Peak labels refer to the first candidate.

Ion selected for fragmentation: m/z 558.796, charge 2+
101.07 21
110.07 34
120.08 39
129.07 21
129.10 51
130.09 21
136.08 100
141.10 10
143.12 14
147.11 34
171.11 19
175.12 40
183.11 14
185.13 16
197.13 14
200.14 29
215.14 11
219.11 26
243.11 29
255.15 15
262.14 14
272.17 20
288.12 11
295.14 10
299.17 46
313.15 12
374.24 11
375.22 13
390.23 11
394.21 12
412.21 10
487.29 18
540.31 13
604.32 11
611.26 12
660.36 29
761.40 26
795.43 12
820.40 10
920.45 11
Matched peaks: y1 (147.11) | y2 (262.14) | y3 (375.22) | y6 (660.36) | y7 (761.40) | b2 (129.07) | b3 (243.11) | y1-H2O (129.10) | y1-NH3 (130.09) | a2 (101.07) | internal TGE (288.12) | internal ANI (299.17)
Best hit: GANITGEVLDK 99%
Mods: none
Share of listed intensity explained: 36%
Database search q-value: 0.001
Species: Neurospora crassa

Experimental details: The sample was taken from Neurospora crassa. Recorded for this sample: strain: FGSC 2489; genotype: wild type; medium: Vogel's salts, pre-grown on 2% sucrose; treatment: glucomannodextrins; dose: 2 mM; time: 2 minute. The proteins underwent trypsin digestion. The mass spectrometer used for acquisition was Q Exactive.